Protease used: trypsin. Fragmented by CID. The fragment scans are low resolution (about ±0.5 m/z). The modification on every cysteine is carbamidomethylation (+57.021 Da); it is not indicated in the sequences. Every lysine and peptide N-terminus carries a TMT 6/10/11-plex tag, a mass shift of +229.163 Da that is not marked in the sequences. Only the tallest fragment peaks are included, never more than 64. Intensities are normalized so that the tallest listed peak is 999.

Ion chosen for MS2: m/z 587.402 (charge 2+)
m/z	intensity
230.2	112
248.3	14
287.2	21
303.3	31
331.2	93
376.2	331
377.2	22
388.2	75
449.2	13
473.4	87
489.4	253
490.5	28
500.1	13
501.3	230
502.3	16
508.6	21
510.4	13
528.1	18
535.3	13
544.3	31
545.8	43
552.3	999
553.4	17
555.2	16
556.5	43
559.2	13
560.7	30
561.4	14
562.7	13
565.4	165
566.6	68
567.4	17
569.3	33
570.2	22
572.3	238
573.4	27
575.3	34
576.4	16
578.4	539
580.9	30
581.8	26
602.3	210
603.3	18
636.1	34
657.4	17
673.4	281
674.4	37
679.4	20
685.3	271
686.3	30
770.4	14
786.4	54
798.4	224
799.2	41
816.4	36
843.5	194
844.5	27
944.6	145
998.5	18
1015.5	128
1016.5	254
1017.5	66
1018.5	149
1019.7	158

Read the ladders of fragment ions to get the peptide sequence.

Precursor record: m/z 587.402 | charge 2+ | neutral mass 1172.789 Da.

y ions read from the C-terminal end; the starting point is water plus a proton (19.018):
y1 376.2: +357.2 = K(+229.16)
y2 489.4: +113.2 = L/I
y3 602.3: +112.9 = L/I
y4 673.4: +71.1 = A
y5 786.4: +113.0 = L/I
y6 843.5: +57.1 = G
Last y ion to MH+: 330.3 = T with the terminal +229.16

The b-ion series, read from the N-terminus, with a start of 1.007 (one proton):
b1 331.2: +330.2 = T with the terminal +229.16
b2 388.2: +57.0 = G
b3 501.3: +113.1 = L/I
b4 572.3: +71.0 = A
b5 685.3: +113.0 = L/I
b6 798.4: +113.1 = L/I
Difference between MH+ less water and the last b ion: 357.4 = K(+229.16)

The match is TGLALIK (calculated mass 1172.790 Da). Note that the steps do not separate L from I.

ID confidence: confident, 99%
Matched peaks: 303.3 a1, 331.2 b1, 376.2 y1, 377.2 y1 isotope, 388.2 b2, 473.4 a3, 489.4 y2, 490.5 y2 isotope, 501.3 b3, 502.3 b3 isotope, 544.3 a4, 572.3 b4, 573.4 b4 isotope, 578.4 prec-H2O(2+), 602.3 y3, 603.3 y3 isotope, 673.4 y4, 674.4 y4 isotope, 685.3 b5, 686.3 b5 isotope, 786.4 y5, 798.4 b6, 799.2 b6 isotope, 843.5 y6, 844.5 y6 isotope